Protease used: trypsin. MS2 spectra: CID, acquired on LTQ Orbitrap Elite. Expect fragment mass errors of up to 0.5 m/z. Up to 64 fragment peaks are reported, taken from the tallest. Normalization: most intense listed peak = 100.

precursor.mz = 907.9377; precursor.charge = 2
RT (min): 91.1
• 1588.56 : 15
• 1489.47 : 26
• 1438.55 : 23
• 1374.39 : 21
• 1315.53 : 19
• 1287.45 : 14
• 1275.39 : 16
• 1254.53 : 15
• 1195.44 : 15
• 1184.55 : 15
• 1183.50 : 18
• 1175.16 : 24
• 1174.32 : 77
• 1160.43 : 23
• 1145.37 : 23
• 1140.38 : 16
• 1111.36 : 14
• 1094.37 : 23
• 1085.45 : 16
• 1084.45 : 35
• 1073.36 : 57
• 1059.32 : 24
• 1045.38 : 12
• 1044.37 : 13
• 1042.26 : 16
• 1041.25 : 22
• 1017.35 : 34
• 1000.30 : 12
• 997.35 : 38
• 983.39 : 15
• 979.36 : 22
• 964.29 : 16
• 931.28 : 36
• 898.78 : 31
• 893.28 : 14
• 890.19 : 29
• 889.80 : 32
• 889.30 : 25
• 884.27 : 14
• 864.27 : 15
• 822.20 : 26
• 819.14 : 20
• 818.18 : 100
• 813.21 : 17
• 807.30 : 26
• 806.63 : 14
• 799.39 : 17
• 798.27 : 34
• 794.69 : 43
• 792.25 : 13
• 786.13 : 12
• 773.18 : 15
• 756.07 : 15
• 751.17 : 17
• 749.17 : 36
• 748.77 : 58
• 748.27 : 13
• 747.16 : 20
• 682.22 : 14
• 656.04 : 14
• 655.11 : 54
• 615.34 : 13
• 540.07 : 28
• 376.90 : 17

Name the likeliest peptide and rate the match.
#1 LIVDSLDQIYDYSDR: 90%

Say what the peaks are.
y3 at 376.90, y4 at 540.07, y5 at 655.11, y5 iso1 at 656.04, y13²⁺ at 794.69, y6 at 818.18, y6 iso1 at 819.14, b8 at 884.27, p-H2O²⁺ at 898.78, y7 at 931.28, b9-H2O at 979.36, b9 at 997.35, y8 at 1059.32, b10 at 1160.43, y9 at 1174.32, y9 iso1 at 1175.16, b11 at 1275.39, y10 at 1287.45, y11 at 1374.39, b12 at 1438.55, y12 at 1489.47, y13 at 1588.56

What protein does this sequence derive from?
Restriction endonuclease (EHI47_06360, A0A444I8P3, Rhizobium leguminosarum), residues 305 to 319; the same sequence is also encoded elsewhere (other genes: 1).

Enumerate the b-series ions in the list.
b8, b9, b10, b11 and b12.

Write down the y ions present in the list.
y3, y4, y5, y6, y7, y8, y9, y10, y11, y12 and y13.

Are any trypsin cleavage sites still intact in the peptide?
No.